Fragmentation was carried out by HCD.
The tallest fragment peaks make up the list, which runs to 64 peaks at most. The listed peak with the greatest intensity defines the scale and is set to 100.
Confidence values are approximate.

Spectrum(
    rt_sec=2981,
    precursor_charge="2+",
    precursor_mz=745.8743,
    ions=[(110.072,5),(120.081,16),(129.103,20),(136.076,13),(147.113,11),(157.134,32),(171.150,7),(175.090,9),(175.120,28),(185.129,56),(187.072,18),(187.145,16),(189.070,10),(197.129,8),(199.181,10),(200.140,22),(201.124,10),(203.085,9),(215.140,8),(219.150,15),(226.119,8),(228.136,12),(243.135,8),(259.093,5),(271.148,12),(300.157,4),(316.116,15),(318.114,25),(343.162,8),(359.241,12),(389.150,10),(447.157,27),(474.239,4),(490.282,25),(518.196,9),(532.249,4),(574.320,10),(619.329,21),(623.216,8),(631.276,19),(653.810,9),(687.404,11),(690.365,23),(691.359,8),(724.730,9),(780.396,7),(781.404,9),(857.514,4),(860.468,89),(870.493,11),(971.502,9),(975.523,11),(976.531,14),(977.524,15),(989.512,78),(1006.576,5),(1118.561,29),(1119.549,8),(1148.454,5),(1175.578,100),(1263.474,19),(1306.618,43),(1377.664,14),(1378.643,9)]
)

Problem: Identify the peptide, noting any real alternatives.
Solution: IAMGEEIGAEMALR
Estimated confidence: secure, 99%

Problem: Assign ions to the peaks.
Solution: y1 175.120; y3 359.241; y4 490.282; y5 619.329; y6 690.365; y8 860.468; y9 989.512; y10 1118.561; y11 1175.578; y12 1306.618; y12++ 653.810; y13 1377.664; b2 185.129; b6 631.276; y9-H2O 971.502; a2 157.134; int AM-CO 175.090; int GE 187.072; int MG 189.070; int AM 203.085; int EI-CO 215.140; int EI 243.135; int EE 259.093; int EIG 300.157; int GEE 316.116; int MGE 318.114; int AMGE 389.150; int MGEE 447.157

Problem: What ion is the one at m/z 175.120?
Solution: Identity of m/z 175.120: y1 - the last residue (R), charge 1+.

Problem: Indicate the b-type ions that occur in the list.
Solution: b2 and b6.

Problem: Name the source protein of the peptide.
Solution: 26S proteasome non-ATPase regulatory subunit 2 (PSMD2, Q13200), residues 660 to 673.